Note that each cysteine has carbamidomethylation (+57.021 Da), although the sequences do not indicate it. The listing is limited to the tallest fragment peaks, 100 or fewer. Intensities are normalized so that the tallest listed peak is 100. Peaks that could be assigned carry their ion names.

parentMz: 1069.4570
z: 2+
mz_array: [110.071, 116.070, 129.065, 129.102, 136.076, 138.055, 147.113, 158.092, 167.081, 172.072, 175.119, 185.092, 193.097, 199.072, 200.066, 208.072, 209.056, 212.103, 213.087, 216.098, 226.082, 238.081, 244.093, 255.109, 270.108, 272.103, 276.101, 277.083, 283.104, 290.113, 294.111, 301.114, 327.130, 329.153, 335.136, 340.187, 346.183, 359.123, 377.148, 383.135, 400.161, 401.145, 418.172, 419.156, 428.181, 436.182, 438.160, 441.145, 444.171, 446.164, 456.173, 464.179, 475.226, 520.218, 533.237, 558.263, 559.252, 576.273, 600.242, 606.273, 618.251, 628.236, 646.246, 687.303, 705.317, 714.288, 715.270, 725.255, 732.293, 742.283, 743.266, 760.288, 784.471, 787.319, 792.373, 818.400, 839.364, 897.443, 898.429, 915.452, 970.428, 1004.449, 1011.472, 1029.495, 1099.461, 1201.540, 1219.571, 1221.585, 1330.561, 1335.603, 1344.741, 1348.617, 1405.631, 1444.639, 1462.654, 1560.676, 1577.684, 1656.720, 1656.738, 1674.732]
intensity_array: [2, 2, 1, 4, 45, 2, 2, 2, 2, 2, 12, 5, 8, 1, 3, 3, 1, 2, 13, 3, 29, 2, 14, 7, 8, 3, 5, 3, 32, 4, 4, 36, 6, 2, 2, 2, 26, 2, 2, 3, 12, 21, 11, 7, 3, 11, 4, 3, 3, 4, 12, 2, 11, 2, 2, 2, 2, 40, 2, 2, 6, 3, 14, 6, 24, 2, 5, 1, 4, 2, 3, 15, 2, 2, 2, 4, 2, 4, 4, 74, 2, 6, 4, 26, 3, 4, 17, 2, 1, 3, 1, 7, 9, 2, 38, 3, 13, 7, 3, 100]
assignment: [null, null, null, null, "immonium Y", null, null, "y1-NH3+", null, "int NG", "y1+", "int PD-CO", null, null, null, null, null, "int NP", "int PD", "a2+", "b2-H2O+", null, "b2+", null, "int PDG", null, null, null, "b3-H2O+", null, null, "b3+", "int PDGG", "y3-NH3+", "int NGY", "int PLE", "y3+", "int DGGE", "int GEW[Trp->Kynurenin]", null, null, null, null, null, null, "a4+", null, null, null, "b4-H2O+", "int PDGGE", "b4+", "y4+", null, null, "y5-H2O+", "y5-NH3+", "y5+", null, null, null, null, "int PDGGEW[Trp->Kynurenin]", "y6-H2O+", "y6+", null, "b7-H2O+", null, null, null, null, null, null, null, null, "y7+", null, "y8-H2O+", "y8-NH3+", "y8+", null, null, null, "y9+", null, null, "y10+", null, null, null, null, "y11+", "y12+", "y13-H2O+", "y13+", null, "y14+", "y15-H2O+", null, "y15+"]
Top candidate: ENGYPDGGEW[Trp->Kynurenin]NPLETEGNR
Certainty: strong, 90%
Other candidates: none
Mods: oxidation to kynurenine on W10
Molecular formula: C89H128N26O36
Monoisotopic mass: 2136.8985 Da
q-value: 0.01

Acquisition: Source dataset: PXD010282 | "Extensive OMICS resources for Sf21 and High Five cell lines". The study covers Spodoptera frugiperda and Trichoplusia ni. Sample conditions: strain: Sf21; material: cells; extract: tryptic peptides, high pH reversed-phase prefractionated; method: MaxQuant Andromeda peak list, HCD FTMS. Enzyme used for proteolysis: trypsin. The software merged each recognised isotope cluster into one peak at charge 1.